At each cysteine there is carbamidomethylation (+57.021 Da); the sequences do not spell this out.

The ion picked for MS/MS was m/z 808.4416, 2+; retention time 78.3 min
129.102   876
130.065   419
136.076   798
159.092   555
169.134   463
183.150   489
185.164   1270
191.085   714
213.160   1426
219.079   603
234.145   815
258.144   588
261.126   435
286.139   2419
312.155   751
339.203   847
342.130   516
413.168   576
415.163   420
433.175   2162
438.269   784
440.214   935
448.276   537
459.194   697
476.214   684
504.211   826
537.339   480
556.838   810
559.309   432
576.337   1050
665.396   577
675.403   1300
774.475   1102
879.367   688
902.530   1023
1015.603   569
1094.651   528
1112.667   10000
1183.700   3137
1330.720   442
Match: DGLM[Oxidation]APLQVVQTLSK (confidence 0.99)
PTMs: oxidation on M4
Chemical formula: C70H122N18O23S
Intensity explained: 78%
Source protein: E3 ubiquitin-protein ligase PEP5 (SMACR_04158, A0A8S8ZQ59)
Residues: 829-843
Species: Sordaria macrospora
Fragment matches:
129.102   876 y1-H2O
130.065   419 none
136.076   798 none
159.092   555 none
169.134   463 none
183.150   489 none
185.164   1270 none
191.085   714 M[Oxidation]A-CO internal
213.160   1426 none
219.079   603 M[Oxidation]A internal
234.145   815 y2
258.144   588 a3
261.126   435 LM[Oxidation] internal
286.139   2419 b3
312.155   751 none
339.203   847 PLQ internal
342.130   516 none
413.168   576 none
415.163   420 b4-H2O
433.175   2162 b4
438.269   784 PLQV internal
440.214   935 b5-CH4SO
448.276   537 y4
459.194   697 none
476.214   684 a5
504.211   826 b5
537.339   480 PLQVV internal
556.838   810 y10^2
559.309   432 y5-NH3
576.337   1050 y5
665.396   577 PLQVVQ internal
675.403   1300 y6
774.475   1102 y7
879.367   688 none
902.530   1023 y8
1015.603   569 none
1094.651   528 y10-H2O
1112.667   10000 y10
1183.700   3137 y11
1330.720   442 none

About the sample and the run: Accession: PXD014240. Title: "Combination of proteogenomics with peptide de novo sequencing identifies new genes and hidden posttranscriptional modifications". The sample analysed here came from Sordaria macrospora. Recorded for this sample: strain: R19027 (wild type); genotype: wild type; genome: PRJNA391581; material: mycelium; time: 7 days; medium: BMM liquid medium; method: trypsin digestion, pH 8. Enzyme: trypsin.